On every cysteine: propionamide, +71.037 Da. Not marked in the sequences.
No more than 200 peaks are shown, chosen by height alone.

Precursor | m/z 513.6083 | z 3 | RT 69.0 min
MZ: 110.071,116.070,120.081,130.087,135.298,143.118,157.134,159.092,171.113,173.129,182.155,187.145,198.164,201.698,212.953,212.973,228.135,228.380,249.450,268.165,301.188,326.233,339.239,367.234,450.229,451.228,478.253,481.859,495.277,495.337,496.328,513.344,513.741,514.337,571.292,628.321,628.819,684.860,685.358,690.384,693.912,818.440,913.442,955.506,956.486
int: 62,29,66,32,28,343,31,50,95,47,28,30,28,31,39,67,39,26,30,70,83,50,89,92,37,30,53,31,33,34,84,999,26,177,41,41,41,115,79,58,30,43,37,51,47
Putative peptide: GILNWHQFLEGPK [firm, 99%]
Molecular formula: C73H107N19O18
Precursor error: -0.7 ppm
Protein match: Integrin subunit alpha 2 (ITGA2, A0ABI0NJR2)
Location: 533-545
Organism: Bos taurus
Neutral mass: 1537.803 Da
Order taken from the database: G1-I2, F8-E10, G11-K13
Annotated peaks: H immonium 110.071, F immonium 120.081, y1-NH3 130.087, a2 143.118, W immonium 159.092, b2 171.113, LN internal 228.135, y3 301.188, y8++ 478.253, y9++ 571.292, y10++ 628.321, y10++ isotope 628.819, y11++ 684.860, y11++ isotope 685.358, y6 690.384, y7 818.440, y8 955.506

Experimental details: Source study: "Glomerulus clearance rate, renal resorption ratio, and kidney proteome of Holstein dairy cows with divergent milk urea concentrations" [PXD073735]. The specimen is from Bos taurus. Sample conditions: strain: German Holstein; material: kidney cortex and medulla; medium: total mixed ration, 15% crude protein. Proteolytic enzyme: trypsin. The data come from Q Exactive HF.